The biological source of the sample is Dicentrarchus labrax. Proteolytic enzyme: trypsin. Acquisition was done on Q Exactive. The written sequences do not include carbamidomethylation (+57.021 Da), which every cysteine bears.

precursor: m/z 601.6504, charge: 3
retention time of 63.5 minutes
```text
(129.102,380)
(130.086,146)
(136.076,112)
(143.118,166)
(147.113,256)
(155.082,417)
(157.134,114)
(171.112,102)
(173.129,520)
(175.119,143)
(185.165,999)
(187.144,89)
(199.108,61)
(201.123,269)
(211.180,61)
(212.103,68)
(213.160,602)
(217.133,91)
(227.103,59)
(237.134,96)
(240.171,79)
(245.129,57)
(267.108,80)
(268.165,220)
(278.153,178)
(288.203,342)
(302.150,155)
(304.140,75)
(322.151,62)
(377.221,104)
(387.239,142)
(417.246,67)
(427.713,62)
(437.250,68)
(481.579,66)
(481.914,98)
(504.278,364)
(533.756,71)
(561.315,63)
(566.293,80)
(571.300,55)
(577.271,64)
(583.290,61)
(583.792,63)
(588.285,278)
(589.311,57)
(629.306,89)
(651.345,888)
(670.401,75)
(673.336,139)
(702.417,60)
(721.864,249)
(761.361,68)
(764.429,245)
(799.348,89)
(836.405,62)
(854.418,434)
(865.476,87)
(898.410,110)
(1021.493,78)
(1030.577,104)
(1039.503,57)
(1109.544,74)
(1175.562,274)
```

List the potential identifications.
  SLVHEKDETIFSEIR, probability 0.99

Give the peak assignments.
651.35 -> y(5) | 173.13 -> a(2) | 504.28 -> y(4) | 288.20 -> y(2) | 201.12 -> b(2) | 764.43 -> y(6) | 175.12 -> y(1) | 865.48 -> y(7) | 566.29 -> b(5) | 1021.49 -> b(9)-H2O | 1109.54 -> y(9) | 437.25 -> b(4) | 417.25 -> y(3) | 1039.50 -> b(9)

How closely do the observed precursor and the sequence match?
Calc. m/z 601.6476, error +4.6 ppm.

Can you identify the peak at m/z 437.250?
Peak at m/z 437.250, assigned b(4): the first 4 residues (SLVH), charge 1+.

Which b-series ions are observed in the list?
b2, b4, b5 and b9.